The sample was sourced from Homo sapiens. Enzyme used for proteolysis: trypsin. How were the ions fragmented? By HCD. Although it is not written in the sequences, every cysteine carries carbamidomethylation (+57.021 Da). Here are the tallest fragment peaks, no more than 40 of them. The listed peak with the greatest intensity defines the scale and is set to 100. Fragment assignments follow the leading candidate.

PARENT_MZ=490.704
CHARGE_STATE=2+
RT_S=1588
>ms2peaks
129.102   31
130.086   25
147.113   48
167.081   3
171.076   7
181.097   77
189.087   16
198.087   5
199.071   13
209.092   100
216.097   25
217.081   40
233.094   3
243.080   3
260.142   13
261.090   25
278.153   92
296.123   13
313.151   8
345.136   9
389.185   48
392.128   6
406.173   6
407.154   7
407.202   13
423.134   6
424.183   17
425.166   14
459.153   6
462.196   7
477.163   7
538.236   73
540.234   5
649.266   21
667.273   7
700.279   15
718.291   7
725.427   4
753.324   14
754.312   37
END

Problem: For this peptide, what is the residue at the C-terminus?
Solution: K = lysine.

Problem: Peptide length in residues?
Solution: A total of 8 residues.

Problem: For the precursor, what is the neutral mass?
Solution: In daltons, 979.393, from (m/z − 1.00728) × 2.

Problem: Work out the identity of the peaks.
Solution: 147.113 (y1), 278.153 (y2), 538.236 (y4), 667.273 (y5), 754.312 (y6), 129.102 (y1-H2O), 130.086 (y1-NH3), 260.142 (y2-H2O), 389.185 (y3-H2O), 649.266 (y5-H2O), 209.092 (b2-H2O), 296.123 (b3-H2O), 425.166 (b4-H2O), 189.087 (int(SQ[+0.9840]-CO)), 199.071 (int(SQ[+0.9840]-H2O)), 217.081 (int(SQ[+0.9840])), 233.094 (int(Q[+0.9840]M-CO)), 261.090 (int(Q[+0.9840]M)), 392.128 (int(MEM)), 477.163 (int(SQ[+0.9840]ME))

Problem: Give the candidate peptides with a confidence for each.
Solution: EPSQ[+0.9840]MEMK (98%)

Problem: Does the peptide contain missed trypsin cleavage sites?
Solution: No site was missed.

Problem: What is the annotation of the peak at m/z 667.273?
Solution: The signal at m/z 667.273 is annotated y5: the last 5 residues (QMEMK), charge 1+.

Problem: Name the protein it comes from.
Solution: Protein PRRC2B (PRRC2B, Q5JSZ5), residues 2127 to 2134.

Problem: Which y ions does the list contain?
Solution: y1, y2, y4, y5 and y6.